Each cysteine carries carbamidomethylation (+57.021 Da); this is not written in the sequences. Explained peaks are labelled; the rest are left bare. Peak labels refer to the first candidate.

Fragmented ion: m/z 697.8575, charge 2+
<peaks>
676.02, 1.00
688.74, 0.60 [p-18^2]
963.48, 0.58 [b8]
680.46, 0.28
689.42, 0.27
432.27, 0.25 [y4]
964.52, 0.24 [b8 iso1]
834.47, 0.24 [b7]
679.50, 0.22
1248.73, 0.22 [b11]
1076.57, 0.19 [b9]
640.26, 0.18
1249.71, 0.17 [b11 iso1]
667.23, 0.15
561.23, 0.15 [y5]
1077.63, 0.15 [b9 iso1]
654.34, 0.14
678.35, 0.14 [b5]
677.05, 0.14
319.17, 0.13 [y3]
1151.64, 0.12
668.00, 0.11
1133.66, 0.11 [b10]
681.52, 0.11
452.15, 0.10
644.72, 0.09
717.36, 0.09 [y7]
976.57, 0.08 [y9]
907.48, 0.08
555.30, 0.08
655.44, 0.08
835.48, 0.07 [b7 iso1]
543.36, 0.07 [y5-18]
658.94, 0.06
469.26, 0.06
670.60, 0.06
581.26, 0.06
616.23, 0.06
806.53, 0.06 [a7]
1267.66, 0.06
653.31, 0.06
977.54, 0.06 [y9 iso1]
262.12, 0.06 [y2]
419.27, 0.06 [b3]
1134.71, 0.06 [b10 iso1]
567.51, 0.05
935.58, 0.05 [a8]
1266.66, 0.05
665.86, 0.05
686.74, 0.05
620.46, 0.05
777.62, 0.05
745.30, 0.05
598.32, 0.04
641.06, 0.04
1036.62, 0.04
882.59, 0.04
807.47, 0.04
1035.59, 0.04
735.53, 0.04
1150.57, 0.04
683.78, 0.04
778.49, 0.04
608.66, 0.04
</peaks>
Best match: VYRMQGVEIGDK
ID confidence: near certain, 99%
Other contenders: none in contention
Mods: none
Monoisotopic mass: 1393.7024 Da
Intensity explained: 47%
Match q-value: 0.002
From protein: DNA-directed RNA polymerase subunit beta' (rpoC, P37871)
Location: 1054-1065
Taxon: Bacillus subtilis
Precursor neutral mass: 1393.700 Da

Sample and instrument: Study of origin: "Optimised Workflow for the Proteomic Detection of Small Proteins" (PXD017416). Sample: Bacillus subtilis subsp. subtilis str. 168. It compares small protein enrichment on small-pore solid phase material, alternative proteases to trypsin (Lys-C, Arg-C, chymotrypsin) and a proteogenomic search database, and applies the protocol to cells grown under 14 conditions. Experimental condition: strain: 168 trp+; material: cells; extract: Lys-C digest; method: LTQ Orbitrap Elite, CID. Enzymatic digestion was performed using trypsin. Fragmentation = CID. Expect fragment mass errors of up to 0.5 m/z.